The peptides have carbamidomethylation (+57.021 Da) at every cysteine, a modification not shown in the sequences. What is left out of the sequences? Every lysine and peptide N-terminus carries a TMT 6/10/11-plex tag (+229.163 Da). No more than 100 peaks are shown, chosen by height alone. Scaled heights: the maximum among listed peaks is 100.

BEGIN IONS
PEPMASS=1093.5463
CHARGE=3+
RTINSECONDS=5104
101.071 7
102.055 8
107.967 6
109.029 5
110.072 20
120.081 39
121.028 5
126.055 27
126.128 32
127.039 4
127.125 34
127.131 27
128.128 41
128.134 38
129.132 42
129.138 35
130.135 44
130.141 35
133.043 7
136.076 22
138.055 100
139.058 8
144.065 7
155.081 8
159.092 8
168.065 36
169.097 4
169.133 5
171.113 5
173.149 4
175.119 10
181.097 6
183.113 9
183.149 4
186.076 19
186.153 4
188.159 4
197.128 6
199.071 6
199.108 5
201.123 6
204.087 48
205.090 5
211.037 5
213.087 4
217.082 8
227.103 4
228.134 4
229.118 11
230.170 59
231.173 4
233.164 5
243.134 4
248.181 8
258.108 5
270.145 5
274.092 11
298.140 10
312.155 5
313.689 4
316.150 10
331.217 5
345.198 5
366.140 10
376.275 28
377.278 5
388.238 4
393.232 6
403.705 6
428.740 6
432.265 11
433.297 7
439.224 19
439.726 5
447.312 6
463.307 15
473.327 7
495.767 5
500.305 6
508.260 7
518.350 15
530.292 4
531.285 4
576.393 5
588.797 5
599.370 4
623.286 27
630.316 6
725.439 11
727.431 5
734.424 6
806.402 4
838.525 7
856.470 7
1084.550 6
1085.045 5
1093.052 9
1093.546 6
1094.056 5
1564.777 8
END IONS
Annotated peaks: 376.28 y1, 463.31 y2, 576.39 y3, 393.23 b1, 530.29 b2, 806.40 b4, 403.71 b4^2+, 439.22 b5^2+, 495.77 b6^2+, 531.29 b7^2+, 588.80 b8^2+, 630.32 b9-H2O^2+, 1093.55 p^3+, 102.06 imm(E), 110.07 imm(H), 120.08 imm(F), 136.08 imm(Y), 230.17 cleaved tag, 126.13 tag reporter, 127.13 tag reporter, 127.13 tag reporter, 128.13 tag reporter, 128.13 tag reporter, 129.13 tag reporter, 129.14 tag reporter, 130.14 tag reporter, 130.14 tag reporter, 231.17 cleaved tag iso1, 377.28 y1 iso1, 439.73 b5^2+ iso1
Call: YHFEALADTGISSEFYDNANDLLSK (confident)
Modified residues: only the fixed ones
Error: -0.4 ppm
Matched intensity: 47%
Backbone bonds with an ion: 10 of 24
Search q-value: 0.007
Organism: Homo sapiens
Measured neutral mass: 3277.617 Da
Order not shown by the fragments: F3-E4, T9-L22

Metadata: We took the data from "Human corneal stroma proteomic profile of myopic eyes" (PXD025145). Biological source: Homo sapiens. Lenticule stroma pooled, SDT lysis, FASP trypsin digestion, TMT labelling (6 channels), high-pH reversed-phase fractionation; nano-LC C18, Q Exactive positive mode, data-dependent top-10 HCD. Sample details: run type: fraction series; material: corneal stroma tissue (surgical lenticule); clinical group: myopia; tmt channels: low myopia (3 pools) and high myopia (3 pools); fraction: fraction 8. Protease used: trypsin. MS instrument: Q Exactive | fragmentation: HCD.